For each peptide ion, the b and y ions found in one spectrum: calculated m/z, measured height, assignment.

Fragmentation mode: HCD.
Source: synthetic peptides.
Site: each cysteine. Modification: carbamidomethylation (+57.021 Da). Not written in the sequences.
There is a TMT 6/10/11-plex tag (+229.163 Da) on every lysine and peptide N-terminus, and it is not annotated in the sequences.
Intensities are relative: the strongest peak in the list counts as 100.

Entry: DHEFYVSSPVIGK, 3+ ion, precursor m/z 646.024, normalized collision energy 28
273.694	3	y3++
306.153	11	b3++
371.755	47	y5++
376.276	19	y1+
379.687	42	b4++
415.271	8	y6++
433.297	100	y2+
461.219	69	b5++
482.256	6	b2+
510.753	36	b6++
546.381	89	y3+
554.269	14	b7++
597.785	8	b8++
611.299	11	b3+
645.450	22	y4+
695.846	6	b10++
742.502	83	y5+
758.367	19	b4+
829.534	11	y6+
916.567	19	y7+
921.430	17	b5+
1020.499	14	b6+
1107.531	3	b7+
1194.563	8	b8+

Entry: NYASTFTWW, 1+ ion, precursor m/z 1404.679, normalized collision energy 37
344.213	92	b1+
507.276	99	b2+
578.314	100	b3+
665.346	75	b4+
766.393	61	b5+
913.462	35	b6+
1014.509	17	b7+

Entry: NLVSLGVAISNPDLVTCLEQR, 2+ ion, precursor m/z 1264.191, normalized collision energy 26
175.119	17	y1+
303.178	41	y2+
344.213	20	b1+
432.220	10	y3+
457.297	47	b2+
545.304	10	y4+
556.366	100	b3+
643.398	35	b4+
705.335	10	y5+
756.482	68	b5+
806.383	30	y6+
813.503	34	b6+
905.451	14	y7+
912.572	77	b7+
983.609	51	b8+
1018.535	54	y8+
1096.693	49	b9+
1183.725	19	b10+
1230.615	40	y10+
1297.768	28	b11+
1431.690	32	y12+
1509.847	17	b13+
1544.774	11	y13+
1615.811	16	y14+
1622.932	5	b14+
1771.901	13	y16+
1972.017	5	y18+

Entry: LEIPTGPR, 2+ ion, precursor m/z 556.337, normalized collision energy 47
175.119	15	y1+
272.172	8	y2+
329.193	10	y3+
343.254	26	b1+
430.241	3	y4+
472.297	100	b2+
527.294	19	y5+
585.381	36	b3+
640.378	19	y6+
682.434	3	b4+
769.420	5	y7+
783.481	3	b5+
840.503	2	b6+

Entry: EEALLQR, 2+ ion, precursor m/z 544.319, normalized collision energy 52
175.119	65	y1+
303.178	8	y2+
359.213	34	b1+
416.262	5	y3+
488.255	100	b2+
529.346	2	y4+
559.292	84	b3+
600.383	7	y5+
672.377	18	b4+
729.425	3	y6+

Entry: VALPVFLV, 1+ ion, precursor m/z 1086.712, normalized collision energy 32
231.170	1	y2+
329.239	24	b1+
378.239	3	y3+
400.276	81	b2+
513.360	100	b3+
574.360	8	y5+
610.413	8	b4+
687.444	1	y6+
709.481	22	b5+
856.549	16	b6+
969.633	6	b7+

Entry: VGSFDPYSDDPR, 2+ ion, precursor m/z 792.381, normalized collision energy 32
175.119	6	y1+
272.172	100	y2+
329.239	4	b1+
386.260	1	b2+
473.292	2	b3+
620.361	2	b4+
735.387	32	b5+
849.374	9	y7+
995.504	1	b7+
1197.562	2	b9+
1312.589	21	b10+

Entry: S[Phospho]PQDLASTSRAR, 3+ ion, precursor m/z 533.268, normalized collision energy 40
175.119	32	y1+
245.148	4	y4++
246.156	7	y2+
295.672	4	y5++
339.188	9	y6++
374.707	12	y7++
397.169	32	b1+
431.249	100	y8++
488.762	7	y9++
552.791	5	y10++
590.337	5	y5+
601.318	55	y11++
622.280	5	b3+
676.824	3	b10++
677.369	14	y6+
737.307	31	b4+
748.406	11	y7+
850.391	5	b5+
861.490	4	y8+
976.517	3	y9+